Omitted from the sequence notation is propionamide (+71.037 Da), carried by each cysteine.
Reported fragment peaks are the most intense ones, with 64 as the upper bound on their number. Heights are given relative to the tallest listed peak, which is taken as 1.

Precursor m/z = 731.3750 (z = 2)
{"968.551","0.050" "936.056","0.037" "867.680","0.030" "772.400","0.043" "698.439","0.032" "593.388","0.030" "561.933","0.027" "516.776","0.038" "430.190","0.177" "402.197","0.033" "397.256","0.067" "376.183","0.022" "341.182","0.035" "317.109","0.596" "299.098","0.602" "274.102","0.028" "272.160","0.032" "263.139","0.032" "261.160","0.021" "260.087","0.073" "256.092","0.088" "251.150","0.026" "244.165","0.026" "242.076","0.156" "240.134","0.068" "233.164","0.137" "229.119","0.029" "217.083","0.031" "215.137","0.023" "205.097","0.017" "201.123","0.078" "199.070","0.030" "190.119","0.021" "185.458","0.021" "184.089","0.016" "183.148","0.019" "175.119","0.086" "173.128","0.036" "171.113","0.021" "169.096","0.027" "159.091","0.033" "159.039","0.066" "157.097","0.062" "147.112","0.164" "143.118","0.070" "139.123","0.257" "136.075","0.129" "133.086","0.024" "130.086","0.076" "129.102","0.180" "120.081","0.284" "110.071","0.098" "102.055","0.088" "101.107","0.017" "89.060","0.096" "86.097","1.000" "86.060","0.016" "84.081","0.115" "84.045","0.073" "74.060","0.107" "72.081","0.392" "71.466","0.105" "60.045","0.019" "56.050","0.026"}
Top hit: (+43.01)-DTGIFLDLM(+15.99)HLK
Assignment confidence: 90%
Molecular formula: C65H104N16O20S
Precursor error: +1.4 ppm
Explained intensity: 68%
Bond coverage: 7 of 11
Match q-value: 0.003
Organism: Homo sapiens
Order not shown by the fragments: F5-L6, D7-M9, H10-L11
Fragment annotation: y1 147.11 | y3 397.26 | y6 772.40 | y8²⁺ 516.78 | b1 159.04 | b2 260.09 | b3 317.11 | b4 430.19 | y1-H2O 129.10 | y1-NH3 130.09 | y8-CH4SO 968.55 | b2-H2O 242.08 | b3-H2O 299.10 | a4 402.20 | int(GI-CO) 143.12 | int(GI) 171.11 | int(LD-CO) 201.12 | int(LD) 229.12 | int(IF-CO) 233.16 | int(HL) 251.15 | int(IF) 261.16 | int(TGI) 272.16 | int(FLD) 376.18 | imm. T 74.06 | imm. K-NH3 84.08 | imm. L/I 86.10 | imm. K 101.11 | imm. H 110.07 | imm. F 120.08

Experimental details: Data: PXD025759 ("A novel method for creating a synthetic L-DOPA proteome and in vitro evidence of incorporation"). The sample material stems from Homo sapiens. Sample conditions: strain: SH-SY5Y; material: cell lysate tryptic digest (pooled, untreated cells); treatment: tyrosinase conversion; dose: tyrosinase:peptide 1:1. Protein digestion was performed with trypsin. The measurements were made on Q Exactive.